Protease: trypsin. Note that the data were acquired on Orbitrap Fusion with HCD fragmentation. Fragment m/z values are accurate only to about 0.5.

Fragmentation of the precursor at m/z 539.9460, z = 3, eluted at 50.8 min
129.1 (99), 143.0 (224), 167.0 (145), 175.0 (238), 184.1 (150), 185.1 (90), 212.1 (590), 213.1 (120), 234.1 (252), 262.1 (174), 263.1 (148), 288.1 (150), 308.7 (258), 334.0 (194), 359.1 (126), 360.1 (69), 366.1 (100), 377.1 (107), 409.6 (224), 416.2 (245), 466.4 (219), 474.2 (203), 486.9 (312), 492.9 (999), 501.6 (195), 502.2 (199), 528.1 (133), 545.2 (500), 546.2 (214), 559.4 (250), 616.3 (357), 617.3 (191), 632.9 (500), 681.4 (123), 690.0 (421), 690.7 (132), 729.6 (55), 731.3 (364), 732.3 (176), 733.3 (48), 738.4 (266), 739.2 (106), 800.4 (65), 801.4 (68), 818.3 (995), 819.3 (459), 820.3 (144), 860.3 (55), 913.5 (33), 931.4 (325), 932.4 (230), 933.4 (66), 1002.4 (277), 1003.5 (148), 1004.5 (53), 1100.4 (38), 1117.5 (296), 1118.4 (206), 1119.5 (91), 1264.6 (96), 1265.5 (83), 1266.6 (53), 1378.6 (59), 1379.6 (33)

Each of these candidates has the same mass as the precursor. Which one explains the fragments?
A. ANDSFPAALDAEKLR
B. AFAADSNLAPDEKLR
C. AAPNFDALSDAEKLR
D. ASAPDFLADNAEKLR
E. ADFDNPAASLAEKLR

The answer is AAPNFDALSDAEKLR, option C.

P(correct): 0.99
Fragment annotation: 175.0 y1 | 288.1 y2 | 416.2 y3 | 545.2 y4 | 616.3 y5 | 731.3 y6 | 366.1 y6^2 | 818.3 y7 | 409.6 y7^2 | 931.4 y8 | 466.4 y8^2 | 1117.5 y10 | 559.4 y10^2 | 1264.6 y11 | 632.9 y11^2 | 1378.6 y12 | 690.0 y12^2 | 738.4 y13^2 | 143.0 b2 | 800.4 b8 | 801.4 y7-NH3 | 913.5 y8-H2O | 1100.4 y10-NH3 | 212.1 a3 | 308.7 y5^2 or b6^2 | 501.6 b10^2 or y9^2 | 528.1 b11-H2O^2 or y4-NH3 | 1002.4 y9 or b10 | 546.2 y4 13C | 617.3 y5 13C | 732.3 y6 13C | 819.3 y7 13C | 932.4 y8 13C | 1118.4 y10 13C | 1265.5 y11 13C | 1379.6 y12 13C